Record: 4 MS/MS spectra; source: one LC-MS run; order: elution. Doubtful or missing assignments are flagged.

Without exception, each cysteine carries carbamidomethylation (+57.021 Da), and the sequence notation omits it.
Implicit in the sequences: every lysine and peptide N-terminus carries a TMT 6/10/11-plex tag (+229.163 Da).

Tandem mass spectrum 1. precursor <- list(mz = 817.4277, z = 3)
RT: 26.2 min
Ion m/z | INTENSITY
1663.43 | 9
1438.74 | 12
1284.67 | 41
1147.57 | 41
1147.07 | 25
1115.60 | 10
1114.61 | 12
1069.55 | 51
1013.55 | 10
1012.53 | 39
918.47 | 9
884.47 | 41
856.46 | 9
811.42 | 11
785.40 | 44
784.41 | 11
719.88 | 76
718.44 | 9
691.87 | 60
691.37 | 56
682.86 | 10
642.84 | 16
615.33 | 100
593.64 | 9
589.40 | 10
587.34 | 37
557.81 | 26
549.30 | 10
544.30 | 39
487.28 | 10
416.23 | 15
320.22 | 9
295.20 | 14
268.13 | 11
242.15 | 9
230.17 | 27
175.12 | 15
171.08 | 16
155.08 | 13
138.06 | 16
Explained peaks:
155.08 int GP
171.08 int P[Oxidation]G
175.12 y1+
230.17 cleaved tag
268.13 int GPP[Oxidation]
295.20 y3++
416.23 b2+
487.28 b3+
544.30 b4+
549.30 y8-NH3++
557.81 y8++
587.34 a5+
589.40 y3+
615.33 b5+
642.84 y10++
682.86 y11-NH3++
691.37 y11++
691.87 y11++ iso1
718.44 y4+
719.88 y12++
785.40 b7+
811.42 precursor-H2O+++
884.47 b8+
918.47 y16++
1012.53 b9+
1069.55 b10+
1114.61 y8+
1284.67 y10+
1438.74 y12+
Best candidate: GEAGAP[Oxidation]GVQGPP[Oxidation]GPP[Oxidation]GEEGKR
ID confidence: 70%
Close rivals: anything else 30%

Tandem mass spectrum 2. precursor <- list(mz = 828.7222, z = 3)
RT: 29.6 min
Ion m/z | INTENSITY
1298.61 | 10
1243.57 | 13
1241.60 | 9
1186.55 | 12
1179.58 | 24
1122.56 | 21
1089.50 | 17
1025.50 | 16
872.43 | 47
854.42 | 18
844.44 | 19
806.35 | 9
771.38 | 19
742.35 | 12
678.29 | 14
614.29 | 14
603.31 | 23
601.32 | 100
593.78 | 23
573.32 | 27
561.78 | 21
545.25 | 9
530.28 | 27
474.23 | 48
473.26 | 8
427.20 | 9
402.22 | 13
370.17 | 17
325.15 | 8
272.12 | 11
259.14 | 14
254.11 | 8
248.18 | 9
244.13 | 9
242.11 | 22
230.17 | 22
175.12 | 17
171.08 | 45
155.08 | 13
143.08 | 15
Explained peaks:
143.08 int P[Oxidation]G-CO
155.08 int GP
171.08 int P[Oxidation]G
175.12 y1+
230.17 cleaved tag
242.11 int GAP[Oxidation]
254.11 int P[Oxidation]GT-H2O
272.12 int P[Oxidation]GT
325.15 int GPP[Oxidation]G
370.17 int P[Oxidation]GAQ
402.22 b2+
427.20 int P[Oxidation]GAQG
473.26 b3+
474.23 y4+
530.28 b4+
545.25 y10++
561.78 y11-CH4SO++
573.32 a5+
593.78 y11++
601.32 b5+
614.29 y6-CH4SO+
678.29 y6+
742.35 y7-CH4SO+
771.38 b7+
806.35 y7+
844.44 a8+
854.42 b8-H2O+
872.43 b8+
1025.50 y10-CH4SO+
1089.50 y10+
1122.56 y11-CH4SO+
1179.58 y12-CH4SO+
1186.55 y11+
1241.60 b12+
1243.57 y12+
1298.61 b13+
Best candidate: GDAGAP[Oxidation]GTP[Oxidation]GAQGPP[Oxidation]GLQGM[Oxidation]P[Oxidation]GER
ID confidence: 40%
Close rivals: anything else 60%

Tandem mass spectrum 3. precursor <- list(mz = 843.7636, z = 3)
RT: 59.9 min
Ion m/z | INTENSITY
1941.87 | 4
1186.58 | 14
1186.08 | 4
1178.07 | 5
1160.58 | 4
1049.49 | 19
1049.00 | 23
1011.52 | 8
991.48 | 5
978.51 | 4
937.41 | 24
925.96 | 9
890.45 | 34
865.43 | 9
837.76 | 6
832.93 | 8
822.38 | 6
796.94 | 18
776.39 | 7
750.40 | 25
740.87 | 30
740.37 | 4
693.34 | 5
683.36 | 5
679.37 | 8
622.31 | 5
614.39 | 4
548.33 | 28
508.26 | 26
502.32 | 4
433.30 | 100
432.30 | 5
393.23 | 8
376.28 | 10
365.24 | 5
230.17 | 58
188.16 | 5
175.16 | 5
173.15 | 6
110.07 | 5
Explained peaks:
230.17 cleaved tag
365.24 a1+
376.28 y1+
393.23 b1+
433.30 y2+
508.26 b2+
548.33 y3+
622.31 b3+
679.37 y4+
683.36 b8++
693.34 b4+
740.87 b9++
750.40 y5+
776.39 b10++
796.94 y11++
822.38 b5+
832.93 b11++
837.76 precursor-H2O+++
865.43 y6+
890.45 b12++
925.96 b13++
937.41 b6+
978.51 y7+
991.48 b14++
1011.52 y15++
1049.00 b15++
Best candidate: YDNAEDAKDALDAMN[Deamidated]GK
ID confidence: 99%
Chemical formula: C99[13C]12H176N23[15N]3O38S; Theoretical neutral mass: 2528.2673 Da; Precursor mass error: +0.7 ppm; Backbone bonds with an ion: 15 of 16

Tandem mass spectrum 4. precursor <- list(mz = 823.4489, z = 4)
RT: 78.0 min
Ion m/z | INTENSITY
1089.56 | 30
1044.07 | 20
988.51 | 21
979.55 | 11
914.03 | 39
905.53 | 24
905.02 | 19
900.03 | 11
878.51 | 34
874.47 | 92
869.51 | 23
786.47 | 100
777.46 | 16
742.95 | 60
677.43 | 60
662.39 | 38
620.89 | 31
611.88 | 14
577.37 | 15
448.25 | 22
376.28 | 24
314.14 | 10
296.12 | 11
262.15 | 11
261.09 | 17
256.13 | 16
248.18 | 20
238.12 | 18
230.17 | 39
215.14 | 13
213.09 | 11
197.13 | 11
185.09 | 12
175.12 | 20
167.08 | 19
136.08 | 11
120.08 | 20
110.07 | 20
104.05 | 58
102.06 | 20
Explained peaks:
102.06 imm. E
104.05 imm. M
167.08 int SP-H2O
175.12 y1+
185.09 int SP
197.13 int LT-H2O
213.09 int PD
215.14 int LT
230.17 cleaved tag
238.12 int PSA-H2O
256.13 int PSA
261.09 int ME
262.15 y2+
296.12 int PDT-H2O
314.14 int PDT
448.25 y4+
577.37 b6++
611.88 b7-H2O++
620.89 b7++
662.39 y6+
677.43 b8++
742.95 b9++
777.46 b10-H2O++
786.47 b10++
869.51 b12-H2O++
874.47 y8+
878.51 b12++
905.02 b13-H2O++
905.53 b13-H2O++ iso1
914.03 b13++
979.55 b14++
988.51 y9+
1044.07 b15++
1089.56 y10+
Best candidate: LEKPNISLMSPSAMELTNPDTISVSR selected as M+2
ID confidence: 99%
Chemical formula: C136[13C]8H244N34[15N]2O46S2; Theoretical neutral mass: 3287.7511 Da; Backbone bonds with an ion: 16 of 25

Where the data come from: Derived from Oreochromis niloticus niloticus. Nile tilapia were infected with a virulent Streptococcus agalactiae strain (HN016) or its attenuated passage-derived strain (YM001), alongside uninfected controls, to study how the pathogen causes acute meningitis. Host tissues were analysed by TMT-labelled quantitative proteomics with high-pH peptide fractionation. Recorded for this sample: fraction: 5. The protease here was trypsin. Instrument used: Q Exactive. Fragmentation used: HCD.